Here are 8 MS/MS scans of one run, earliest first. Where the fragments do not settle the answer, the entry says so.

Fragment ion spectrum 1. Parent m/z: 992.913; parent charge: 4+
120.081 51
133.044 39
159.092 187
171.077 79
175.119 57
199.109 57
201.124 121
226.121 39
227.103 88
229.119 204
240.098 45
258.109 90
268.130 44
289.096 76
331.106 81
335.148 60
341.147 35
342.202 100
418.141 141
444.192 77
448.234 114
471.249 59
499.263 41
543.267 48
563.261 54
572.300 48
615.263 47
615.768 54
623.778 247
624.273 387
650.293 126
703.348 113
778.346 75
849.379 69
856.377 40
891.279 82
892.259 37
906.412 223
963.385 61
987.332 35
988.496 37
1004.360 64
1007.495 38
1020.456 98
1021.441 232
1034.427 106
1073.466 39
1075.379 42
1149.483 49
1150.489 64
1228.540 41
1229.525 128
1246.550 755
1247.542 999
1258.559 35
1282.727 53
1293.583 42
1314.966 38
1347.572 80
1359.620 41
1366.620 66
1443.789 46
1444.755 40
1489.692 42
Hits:
* DLIETC(+57.02)C(+57.02)AAGQQWAIDN(+0.98)DEC(+57.02)QEIPENGAQSDIC(+57.02)R via the M+1 peak (confidence 0.45)
* DLIETC(+57.02)C(+57.02)AAGQQWAIDN(+0.98)DEC(+57.02)Q(+0.98)EIPENGAQSDIC(+57.02)R (confidence 0.15)
* DLIETC(+57.02)C(+57.02)AAGQQWAIDNDEC(+57.02)Q(+0.98)EIPENGAQSDIC(+57.02)R via the M+1 peak (confidence 0.10)
* DLIETC(+57.02)C(+57.02)AAGQQWAIDN(+0.98)DEC(+57.02)QEIPEN(+0.98)GAQSDIC(+57.02)R (confidence 0.05)
Neutral mass: 3967.623 Da (M+1 peak)
Fragment matches, taking the likeliest candidate:
120.081 51 ?
133.044 39 C(cam) immonium
159.092 187 W immonium
171.077 79 ?
175.119 57 y1
199.109 57 internal-PE-CO
201.124 121 a2
226.121 39 ?
227.103 88 internal-PE
229.119 204 b2
240.098 45 internal-QE-H2O
258.109 90 internal-QE
268.130 44 ?
289.096 76 internal-C(+57.02)Q
331.106 81 ?
335.148 60 y2
341.147 35 internal-PEN
342.202 100 b3
418.141 141 internal-EC(+57.02)Q
444.192 77 ?
448.234 114 y3
471.249 59 b4
499.263 41 internal-QWAI
543.267 48 ?
563.261 54 y4
572.300 48 b5
615.263 47 y11-NH3^2
615.768 54 y11-NH3^2 isotope
623.778 247 y11^2
624.273 387 y11^2 isotope
650.293 126 y5
703.348 113 ?
778.346 75 y6
849.379 69 y7
856.377 40 ?
891.279 82 ?
892.259 37 ?
906.412 223 y8
963.385 61 b8
987.332 35 ?
988.496 37 ?
1004.360 64 ?
1007.495 38 ?
1020.456 98 y9
1021.441 232 ?
1034.427 106 b9
1073.466 39 ?
1075.379 42 ?
1149.483 49 y10
1150.489 64 y10 isotope
1228.540 41 y11-H2O
1229.525 128 y11-NH3
1246.550 755 y11
1247.542 999 ?
1258.559 35 ?
1282.727 53 ?
1293.583 42 ?
1314.966 38 ?
1347.572 80 b12
1359.620 41 y12
1366.620 66 ?
1443.789 46 ?
1444.755 40 ?
1489.692 42 ?

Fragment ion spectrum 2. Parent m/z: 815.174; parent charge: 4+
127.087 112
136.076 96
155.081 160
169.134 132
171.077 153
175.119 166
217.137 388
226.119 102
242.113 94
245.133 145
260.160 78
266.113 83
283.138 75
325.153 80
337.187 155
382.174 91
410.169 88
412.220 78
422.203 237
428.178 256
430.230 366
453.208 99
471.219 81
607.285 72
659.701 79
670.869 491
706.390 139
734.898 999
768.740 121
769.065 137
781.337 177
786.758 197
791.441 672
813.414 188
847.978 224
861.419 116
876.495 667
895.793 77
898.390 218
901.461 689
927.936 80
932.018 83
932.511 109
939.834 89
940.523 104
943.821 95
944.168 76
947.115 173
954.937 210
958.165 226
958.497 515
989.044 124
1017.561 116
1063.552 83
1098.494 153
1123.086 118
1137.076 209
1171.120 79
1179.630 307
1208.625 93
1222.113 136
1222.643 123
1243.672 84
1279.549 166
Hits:
* GPSGEP(+15.99)GTAGAPGTAGPQGLLGAP(+15.99)GILGLP(+15.99)GSRGER (confidence 0.35)
Neutral mass: 3256.667 Da
Fragment matches:
127.087 112 a2
136.076 96 ?
155.081 160 b2
169.134 132 ?
171.077 153 internal-P(+15.99)G
175.119 166 y1
217.137 388 ?
226.119 102 internal-PQ
242.113 94 b3
245.133 145 ?
260.160 78 ?
266.113 83 ?
283.138 75 internal-GPQ
325.153 80 ?
337.187 155 ?
382.174 91 ?
410.169 88 b5-H2O
412.220 78 ?
422.203 237 ?
428.178 256 b5
430.230 366 ?
453.208 99 ?
471.219 81 internal-P(+15.99)GTAGA
607.285 72 ?
659.701 79 y20^3
670.869 491 y13^2
706.390 139 y14^2
734.898 999 y15^2
768.740 121 ?
769.065 137 ?
781.337 177 ?
786.758 197 ?
791.441 672 y16^2
813.414 188 ?
847.978 224 y17^2
861.419 116 ?
876.495 667 y18^2
895.793 77 ?
898.390 218 b11
901.461 689 ?
927.936 80 ?
932.018 83 ?
932.511 109 ?
939.834 89 ?
940.523 104 y19^2
943.821 95 ?
944.168 76 y31^3
947.115 173 ?
954.937 210 ?
958.165 226 ?
958.497 515 ?
989.044 124 y20^2
1017.561 116 y21^2
1063.552 83 ?
1098.494 153 ?
1123.086 118 ?
1137.076 209 ?
1171.120 79 ?
1179.630 307 ?
1208.625 93 ?
1222.113 136 ?
1222.643 123 ?
1243.672 84 ?
1279.549 166 ?

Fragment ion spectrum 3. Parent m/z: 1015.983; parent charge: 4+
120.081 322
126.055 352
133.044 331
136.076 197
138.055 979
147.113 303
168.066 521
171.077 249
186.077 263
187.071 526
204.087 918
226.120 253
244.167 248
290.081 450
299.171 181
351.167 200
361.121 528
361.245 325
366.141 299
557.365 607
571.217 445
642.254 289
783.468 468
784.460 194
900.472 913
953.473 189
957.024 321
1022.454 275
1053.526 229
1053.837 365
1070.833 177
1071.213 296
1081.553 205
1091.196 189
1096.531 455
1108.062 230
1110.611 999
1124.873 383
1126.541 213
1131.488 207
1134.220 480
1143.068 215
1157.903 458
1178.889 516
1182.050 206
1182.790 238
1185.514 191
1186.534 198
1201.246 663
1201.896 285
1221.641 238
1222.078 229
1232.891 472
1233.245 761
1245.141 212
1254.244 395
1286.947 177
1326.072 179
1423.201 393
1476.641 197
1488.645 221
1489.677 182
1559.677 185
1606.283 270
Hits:
* EGIC(+57.02)EALEDSGGRQDSAAWDLPQQAHQPTEPEPVTIK via the M+1 peak (confidence 0.85)
Protein: Matrilin-2 (Matn2, O08746); Neutral mass: 4059.903 Da (M+1 peak)
Fragment matches:
120.081 322 ?
126.055 352 ?
133.044 331 C(cam) immonium
136.076 197 ?
138.055 979 ?
147.113 303 y1
168.066 521 ?
171.077 249 ?
186.077 263 ?
187.071 526 b2
204.087 918 ?
226.120 253 ?
244.167 248 ?
290.081 450 ?
299.171 181 ?
351.167 200 ?
361.121 528 internal-C(+57.02)EA
361.245 325 y3
366.141 299 ?
557.365 607 y5
571.217 445 b5-H2O
642.254 289 b6-H2O
783.468 468 y7
784.460 194 ?
900.472 913 y16^2
953.473 189 ?
957.024 321 y17^2
1022.454 275 ?
1053.526 229 y29^3
1053.837 365 ?
1070.833 177 ?
1071.213 296 ?
1081.553 205 ?
1091.196 189 ?
1096.531 455 y30^3
1108.062 230 ?
1110.611 999 y10
1124.873 383 ?
1126.541 213 ?
1131.488 207 ?
1134.220 480 y31^3
1143.068 215 y20^2
1157.903 458 y32^3
1178.889 516 ?
1182.050 206 ?
1182.790 238 ?
1185.514 191 ?
1186.534 198 ?
1201.246 663 ?
1201.896 285 ?
1221.641 238 y11-NH3
1222.078 229 ?
1232.891 472 ?
1233.245 761 ?
1245.141 212 ?
1254.244 395 y34^3
1286.947 177 ?
1326.072 179 ?
1423.201 393 ?
1476.641 197 ?
1488.645 221 ?
1489.677 182 ?
1559.677 185 ?
1606.283 270 ?

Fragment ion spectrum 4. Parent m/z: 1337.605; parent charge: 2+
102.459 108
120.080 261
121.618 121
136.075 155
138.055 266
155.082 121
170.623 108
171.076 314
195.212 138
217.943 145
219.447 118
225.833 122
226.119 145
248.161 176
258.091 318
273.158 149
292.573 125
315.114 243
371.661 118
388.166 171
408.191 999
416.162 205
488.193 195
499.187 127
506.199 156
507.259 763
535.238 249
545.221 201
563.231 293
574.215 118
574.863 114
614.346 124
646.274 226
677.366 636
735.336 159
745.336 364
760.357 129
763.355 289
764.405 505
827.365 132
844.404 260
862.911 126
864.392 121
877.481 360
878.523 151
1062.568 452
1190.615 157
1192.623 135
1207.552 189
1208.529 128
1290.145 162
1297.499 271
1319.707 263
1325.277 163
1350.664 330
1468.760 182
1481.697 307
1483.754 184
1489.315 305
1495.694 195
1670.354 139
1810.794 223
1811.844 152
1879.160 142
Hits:
* TGPC(+57.02)FTVVSN(+0.98)QMC(+57.02)QGQLSGIVC(+57.02)TK via the M+1 peak (confidence 0.70)
* TGPC(+57.02)FTVVSNQ(+0.98)MC(+57.02)QGQLSGIVC(+57.02)TK via the M+1 peak (confidence 0.20)
Protein: Fibrillin-1 (Fbn1, Q61554); Neutral mass: 2673.195 Da (M+1 peak)
Fragment matches, taking the likeliest candidate:
102.459 108 ?
120.080 261 F immonium
121.618 121 ?
136.075 155 ?
138.055 266 ?
155.082 121 internal-GP
170.623 108 ?
171.076 314 ?
195.212 138 ?
217.943 145 ?
219.447 118 ?
225.833 122 ?
226.119 145 ?
248.161 176 y2
258.091 318 internal-PC(+57.02)
273.158 149 ?
292.573 125 ?
315.114 243 internal-GPC(+57.02)
371.661 118 ?
388.166 171 a4
408.191 999 y3
416.162 205 b4
488.193 195 ?
499.187 127 ?
506.199 156 ?
507.259 763 y4
535.238 249 a5
545.221 201 b5-H2O
563.231 293 b5
574.215 118 ?
574.863 114 ?
614.346 124 ?
646.274 226 b6-H2O
677.366 636 y6
735.336 159 ?
745.336 364 b7-H2O
760.357 129 ?
763.355 289 b7
764.405 505 y7
827.365 132 ?
844.404 260 b8-H2O
862.911 126 ?
864.392 121 ?
877.481 360 y8
878.523 151 ?
1062.568 452 y10
1190.615 157 y11
1192.623 135 ?
1207.552 189 ?
1208.529 128 ?
1290.145 162 ?
1297.499 271 ?
1319.707 263 ?
1325.277 163 ?
1350.664 330 y12
1468.760 182 ?
1481.697 307 y13
1483.754 184 ?
1489.315 305 ?
1495.694 195 ?
1670.354 139 ?
1810.794 223 ?
1811.844 152 y16
1879.160 142 ?

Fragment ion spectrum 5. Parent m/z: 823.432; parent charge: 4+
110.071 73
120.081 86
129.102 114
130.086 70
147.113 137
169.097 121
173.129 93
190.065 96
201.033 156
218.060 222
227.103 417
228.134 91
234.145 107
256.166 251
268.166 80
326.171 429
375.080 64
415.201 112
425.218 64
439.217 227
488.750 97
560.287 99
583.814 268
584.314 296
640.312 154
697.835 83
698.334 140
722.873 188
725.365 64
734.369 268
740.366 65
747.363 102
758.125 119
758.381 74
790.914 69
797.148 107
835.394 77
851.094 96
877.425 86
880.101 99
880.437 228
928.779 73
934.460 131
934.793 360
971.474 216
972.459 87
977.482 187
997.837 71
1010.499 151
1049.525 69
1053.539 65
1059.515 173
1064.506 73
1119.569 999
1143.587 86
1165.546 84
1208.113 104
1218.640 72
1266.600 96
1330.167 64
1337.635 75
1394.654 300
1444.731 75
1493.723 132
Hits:
* EPPDPLDLQLGQPKVQESLVEDC(+57.02)QVKLSK via the M+1 peak (confidence 0.55)
Neutral mass: 3289.699 Da (M+1 peak)
Fragment matches:
110.071 73 ?
120.081 86 ?
129.102 114 y1-H2O
130.086 70 y1-NH3
147.113 137 y1
169.097 121 ?
173.129 93 ?
190.065 96 ?
201.033 156 ?
218.060 222 ?
227.103 417 b2
228.134 91 ?
234.145 107 y2
256.166 251 ?
268.166 80 ?
326.171 429 ?
375.080 64 ?
415.201 112 ?
425.218 64 ?
439.217 227 ?
488.750 97 ?
560.287 99 ?
583.814 268 ?
584.314 296 ?
640.312 154 ?
697.835 83 ?
698.334 140 ?
722.873 188 ?
725.365 64 ?
734.369 268 ?
740.366 65 ?
747.363 102 ?
758.125 119 ?
758.381 74 ?
790.914 69 y28^4
797.148 107 ?
835.394 77 ?
851.094 96 ?
877.425 86 b8
880.101 99 ?
880.437 228 ?
928.779 73 ?
934.460 131 b17-NH3^2
934.793 360 ?
971.474 216 ?
972.459 87 ?
977.482 187 b18-H2O^2
997.837 71 ?
1010.499 151 ?
1049.525 69 ?
1053.539 65 ?
1059.515 173 ?
1064.506 73 ?
1119.569 999 ?
1143.587 86 ?
1165.546 84 ?
1208.113 104 ?
1218.640 72 ?
1266.600 96 ?
1330.167 64 ?
1337.635 75 ?
1394.654 300 ?
1444.731 75 ?
1493.723 132 ?

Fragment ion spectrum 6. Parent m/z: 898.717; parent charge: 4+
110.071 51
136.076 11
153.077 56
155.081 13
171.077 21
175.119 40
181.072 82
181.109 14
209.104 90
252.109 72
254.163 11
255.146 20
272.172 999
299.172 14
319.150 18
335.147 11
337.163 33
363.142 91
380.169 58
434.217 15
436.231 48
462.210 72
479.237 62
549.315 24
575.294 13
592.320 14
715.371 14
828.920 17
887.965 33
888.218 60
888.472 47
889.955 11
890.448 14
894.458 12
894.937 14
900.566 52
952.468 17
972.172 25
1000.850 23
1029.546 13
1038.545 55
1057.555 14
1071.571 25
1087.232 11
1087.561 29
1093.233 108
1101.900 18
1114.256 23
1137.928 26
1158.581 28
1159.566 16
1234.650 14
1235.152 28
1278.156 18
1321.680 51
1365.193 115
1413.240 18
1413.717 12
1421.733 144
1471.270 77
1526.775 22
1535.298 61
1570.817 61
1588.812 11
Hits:
* (+43.01)-HAQVISSSGIVSLGIGDRNIDRTDLQTITNDPR (confidence 0.40)
Neutral mass: 3590.839 Da
Fragment matches:
110.071 51 H immonium
136.076 11 ?
153.077 56 a1
155.081 13 ?
171.077 21 ?
175.119 40 y1
181.072 82 b1
181.109 14 ?
209.104 90 ?
252.109 72 b2
254.163 11 y2-H2O
255.146 20 y2-NH3
272.172 999 y2
299.172 14 internal-AQV
319.150 18 ?
335.147 11 ?
337.163 33 ?
363.142 91 b3-NH3
380.169 58 b3
434.217 15 ?
436.231 48 ?
462.210 72 b4-NH3
479.237 62 b4
549.315 24 ?
575.294 13 b5-NH3
592.320 14 b5
715.371 14 y6
828.920 17 ?
887.965 33 ?
888.218 60 ?
888.472 47 ?
889.955 11 ?
890.448 14 ?
894.458 12 parent-NH3^4
894.937 14 ?
900.566 52 ?
952.468 17 ?
972.172 25 ?
1000.850 23 y28^3
1029.546 13 ?
1038.545 55 y29^3
1057.555 14 y9
1071.571 25 y30^3
1087.232 11 ?
1087.561 29 ?
1093.233 108 ?
1101.900 18 ?
1114.256 23 y31^3
1137.928 26 y32^3
1158.581 28 ?
1159.566 16 ?
1234.650 14 ?
1235.152 28 ?
1278.156 18 ?
1321.680 51 ?
1365.193 115 ?
1413.240 18 ?
1413.717 12 ?
1421.733 144 ?
1471.270 77 ?
1526.775 22 y13-H2O
1535.298 61 ?
1570.817 61 ?
1588.812 11 ?

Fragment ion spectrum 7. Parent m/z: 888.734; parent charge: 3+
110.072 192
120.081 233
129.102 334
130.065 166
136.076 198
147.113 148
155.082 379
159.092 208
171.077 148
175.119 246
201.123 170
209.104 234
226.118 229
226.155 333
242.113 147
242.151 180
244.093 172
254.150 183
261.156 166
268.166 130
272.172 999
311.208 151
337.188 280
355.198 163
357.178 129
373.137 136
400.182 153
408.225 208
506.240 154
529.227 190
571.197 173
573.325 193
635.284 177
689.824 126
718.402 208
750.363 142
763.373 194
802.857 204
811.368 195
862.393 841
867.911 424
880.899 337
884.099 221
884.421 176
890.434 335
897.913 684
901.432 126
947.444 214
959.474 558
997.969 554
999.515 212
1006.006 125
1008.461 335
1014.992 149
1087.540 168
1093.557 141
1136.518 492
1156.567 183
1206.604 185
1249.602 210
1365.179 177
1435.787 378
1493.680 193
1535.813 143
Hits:
* C(+39.99)WSPGVTVAPEMC(+57.02)PIRSTEDFNK (confidence 0.35)
Neutral mass: 2663.180 Da
Fragment matches:
110.072 192 ?
120.081 233 F immonium
129.102 334 y1-H2O
130.065 166 ?
136.076 198 ?
147.113 148 y1
155.082 379 ?
159.092 208 W immonium
171.077 148 ?
175.119 246 ?
201.123 170 ?
209.104 234 ?
226.118 229 ?
226.155 333 ?
242.113 147 internal-SPG
242.151 180 ?
244.093 172 ?
254.150 183 internal-PGV
261.156 166 y2
268.166 130 internal-VAP
272.172 999 ?
311.208 151 ?
337.188 280 ?
355.198 163 internal-PGVT
357.178 129 ?
373.137 136 ?
400.182 153 ?
408.225 208 y3
506.240 154 ?
529.227 190 ?
571.197 173 b5
573.325 193 ?
635.284 177 ?
689.824 126 ?
718.402 208 ?
750.363 142 ?
763.373 194 ?
802.857 204 ?
811.368 195 ?
862.393 841 y14^2
867.911 424 ?
880.899 337 ?
884.099 221 ?
884.421 176 ?
890.434 335 ?
897.913 684 y15^2
901.432 126 ?
947.444 214 y16^2
959.474 558 ?
997.969 554 y17^2
999.515 212 ?
1006.006 125 ?
1008.461 335 ?
1014.992 149 ?
1087.540 168 ?
1093.557 141 ?
1136.518 492 ?
1156.567 183 ?
1206.604 185 y10
1249.602 210 ?
1365.179 177 ?
1435.787 378 ?
1493.680 193 ?
1535.813 143 ?

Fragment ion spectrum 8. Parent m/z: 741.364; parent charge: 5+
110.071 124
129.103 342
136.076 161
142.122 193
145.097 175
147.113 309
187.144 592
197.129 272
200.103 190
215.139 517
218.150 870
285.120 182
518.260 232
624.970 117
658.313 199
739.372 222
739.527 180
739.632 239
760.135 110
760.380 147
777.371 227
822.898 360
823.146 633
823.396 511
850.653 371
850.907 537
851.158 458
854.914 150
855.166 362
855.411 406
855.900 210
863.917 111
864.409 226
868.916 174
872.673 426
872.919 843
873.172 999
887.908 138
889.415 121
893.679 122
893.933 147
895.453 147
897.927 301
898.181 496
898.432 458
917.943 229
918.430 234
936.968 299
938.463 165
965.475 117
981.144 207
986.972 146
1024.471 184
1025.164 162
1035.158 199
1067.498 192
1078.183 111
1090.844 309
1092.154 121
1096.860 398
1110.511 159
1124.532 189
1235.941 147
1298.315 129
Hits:
* ITAQGQYELRVDLQDHGESAYAVYDRFSVGDAK via the M+1 peak (confidence 0.55)
Neutral mass: 3701.784 Da (M+1 peak)
Fragment matches:
110.071 124 H immonium
129.103 342 y1-H2O
136.076 161 Y immonium
142.122 193 ?
145.097 175 ?
147.113 309 y1
187.144 592 a2
197.129 272 b2-H2O
200.103 190 ?
215.139 517 b2
218.150 870 y2
285.120 182 ?
518.260 232 ?
624.970 117 ?
658.313 199 ?
739.372 222 ?
739.527 180 ?
739.632 239 ?
760.135 110 ?
760.380 147 ?
777.371 227 ?
822.898 360 ?
823.146 633 ?
823.396 511 ?
850.653 371 ?
850.907 537 ?
851.158 458 ?
854.914 150 ?
855.166 362 ?
855.411 406 ?
855.900 210 ?
863.917 111 ?
864.409 226 ?
868.916 174 ?
872.673 426 ?
872.919 843 ?
873.172 999 ?
887.908 138 ?
889.415 121 y16^2
893.679 122 ?
893.933 147 ?
895.453 147 ?
897.927 301 ?
898.181 496 ?
898.432 458 ?
917.943 229 y17^2
918.430 234 ?
936.968 299 ?
938.463 165 ?
965.475 117 ?
981.144 207 ?
986.972 146 ?
1024.471 184 ?
1025.164 162 ?
1035.158 199 y27^3
1067.498 192 ?
1078.183 111 ?
1090.844 309 ?
1092.154 121 ?
1096.860 398 y29^3
1110.511 159 ?
1124.532 189 ?
1235.941 147 ?
1298.315 129 ?

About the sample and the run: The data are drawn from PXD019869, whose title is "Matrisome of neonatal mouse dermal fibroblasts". The sample was taken from Mus musculus. The study compares the protein composition of extracellular matrices deposited in vitro by neonatal mouse dermal fibroblasts from wild-type, Spag17 heterozygous and Spag17 knockout mice. Cell-derived matrices were decellularized and analysed by label-free LC-MS/MS proteomics. Conditions of this sample: material: extracellular matrix deposited by neonatal dermal fibroblasts; genotype: wild type; extract: decellularized matrix, urea solubilized, deglycosylated, Lys-C/trypsin digest. Protein cleavage by trypsin. The experiment used LTQ Orbitrap Velos as its mass spectrometer.